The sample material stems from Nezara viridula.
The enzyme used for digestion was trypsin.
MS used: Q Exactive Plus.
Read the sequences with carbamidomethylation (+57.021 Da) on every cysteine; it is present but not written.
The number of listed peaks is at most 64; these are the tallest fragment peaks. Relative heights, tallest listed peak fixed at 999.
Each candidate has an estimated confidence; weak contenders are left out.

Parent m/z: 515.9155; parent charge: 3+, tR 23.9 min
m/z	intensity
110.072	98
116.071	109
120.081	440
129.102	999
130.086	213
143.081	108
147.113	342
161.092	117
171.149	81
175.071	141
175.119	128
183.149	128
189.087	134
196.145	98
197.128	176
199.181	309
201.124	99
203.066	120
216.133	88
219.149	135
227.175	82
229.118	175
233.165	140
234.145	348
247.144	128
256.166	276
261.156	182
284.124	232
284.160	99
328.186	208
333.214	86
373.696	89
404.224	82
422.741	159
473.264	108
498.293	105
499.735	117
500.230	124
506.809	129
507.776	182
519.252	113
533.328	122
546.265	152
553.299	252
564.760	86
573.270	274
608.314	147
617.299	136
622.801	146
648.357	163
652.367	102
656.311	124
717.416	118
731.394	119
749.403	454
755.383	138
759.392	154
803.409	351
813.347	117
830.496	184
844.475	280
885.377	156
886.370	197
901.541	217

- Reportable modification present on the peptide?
  None to report.

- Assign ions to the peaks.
  110.072	immonium H
120.081	immonium F
175.071	a(2)
175.119	y(1)
203.066	b(2)
284.124	b(3)-H2O
404.224	y(3)
499.735	y(8)^2
519.252	y(4)
564.760	y(9)-NH3^2
573.270	y(9)^2
622.801	y(10)^2
656.311	y(5)
885.377	y(7)

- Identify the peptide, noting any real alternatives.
  * DSVVFIDNHDTQR	99%

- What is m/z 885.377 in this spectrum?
  m/z 885.377, ion y(7), the last 7 residues (DNHDTQR), charge 1+.